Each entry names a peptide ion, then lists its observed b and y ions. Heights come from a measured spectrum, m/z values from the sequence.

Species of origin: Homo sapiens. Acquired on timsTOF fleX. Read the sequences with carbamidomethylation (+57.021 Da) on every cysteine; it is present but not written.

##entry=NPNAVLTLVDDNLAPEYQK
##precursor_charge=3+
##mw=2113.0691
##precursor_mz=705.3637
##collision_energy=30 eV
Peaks
368.187 / 725 (y6++), 397.183 / 81 (b4), 496.251 / 185 (b5),
567.277 / 676 (y4), 596.778 / 886 (y10++), 609.336 / 403 (b6),
646.312 / 685 (y11++), 664.330 / 854 (y5), 710.383 / 652 (b7),
735.367 / 693 (y6), 753.378 / 846 (y13++), 823.467 / 322 (b8),
848.451 / 363 (y7), 859.454 / 395 (y15++), 922.536 / 999 (b9),
962.494 / 266 (y8), 1037.563 / 258 (b10), 1077.521 / 201 (y9),
1192.548 / 443 (y10), 1266.632 / 169 (b12)

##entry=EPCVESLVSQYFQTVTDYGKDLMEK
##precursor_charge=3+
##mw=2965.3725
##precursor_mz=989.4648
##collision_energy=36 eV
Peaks
492.247 / 574 (y8++), 615.244 / 666 (b5), 702.276 / 564 (b6),
815.360 / 389 (b7), 820.423 / 231 (y7), 914.429 / 684 (b8),
919.438 / 351 (y15++), 983.467 / 759 (y16++), 983.487 / 555 (y8),
1001.461 / 240 (b9), 1026.983 / 906 (y17++), 1076.517 / 999 (y18++),
1129.519 / 601 (b10), 1133.059 / 999 (y19++), 1176.575 / 537 (y20++),
1224.057 / 453 (b21++), 1241.096 / 842 (y21++)

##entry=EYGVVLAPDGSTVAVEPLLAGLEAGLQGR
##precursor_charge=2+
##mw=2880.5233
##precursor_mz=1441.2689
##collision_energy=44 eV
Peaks
661.356 / 999 (b6), 732.393 / 678 (b7), 900.490 / 655 (y9),
944.472 / 655 (b9), 1288.642 / 689 (b13), 1294.748 / 597 (y13),
1423.790 / 344 (y14), 1458.747 / 115 (b15)

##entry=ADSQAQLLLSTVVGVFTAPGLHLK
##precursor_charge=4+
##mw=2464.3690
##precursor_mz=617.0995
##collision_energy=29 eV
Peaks
274.103 / 343 (b3), 332.711 / 336 (y6++), 368.229 / 265 (y7++),
402.162 / 515 (b4), 473.199 / 320 (b5), 492.287 / 414 (y9++),
567.361 / 242 (y5), 570.332 / 308 (y11++), 601.258 / 312 (b6),
619.866 / 359 (y12++), 664.414 / 546 (y6), 669.401 / 347 (y13++),
714.342 / 999 (b7), 719.924 / 402 (y14++), 735.451 / 234 (y7),
763.440 / 347 (y15++), 819.983 / 425 (y16++), 827.426 / 316 (b8),
836.499 / 222 (y8), 876.525 / 293 (y17++), 933.067 / 207 (y18++),
940.510 / 183 (b9), 983.567 / 457 (y9), 997.096 / 492 (y19++),
1027.542 / 98 (b10), 1082.636 / 226 (y10), 1139.657 / 207 (y11),
1197.673 / 176 (y23++)

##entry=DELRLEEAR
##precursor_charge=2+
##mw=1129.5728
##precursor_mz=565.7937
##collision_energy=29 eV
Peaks
246.156 / 856 (y2), 358.161 / 604 (b3), 375.199 / 648 (y3),
504.241 / 999 (y4), 617.325 / 516 (y5), 627.346 / 626 (b5),
756.389 / 483 (b6), 885.431 / 900 (b7), 886.510 / 790 (y7),
956.468 / 845 (b8)

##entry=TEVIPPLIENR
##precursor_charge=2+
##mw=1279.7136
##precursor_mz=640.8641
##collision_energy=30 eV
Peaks
231.098 / 176 (b2), 330.166 / 999 (b3), 443.250 / 426 (b4),
644.373 / 199 (y5), 741.425 / 190 (y6), 838.478 / 781 (y7),
863.524 / 282 (b8), 951.562 / 166 (y8), 1050.631 / 328 (y9)

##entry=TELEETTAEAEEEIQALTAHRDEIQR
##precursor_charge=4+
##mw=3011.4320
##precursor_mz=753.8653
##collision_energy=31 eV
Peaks
231.098 / 738 (b2), 473.224 / 700 (b4), 619.834 / 999 (y10++),
655.352 / 700 (y11++), 703.314 / 420 (b6), 719.381 / 486 (y12++),
904.966 / 523 (y15++), 969.487 / 93 (y16++), 1069.527 / 523 (y18++),
1155.570 / 112 (y20++)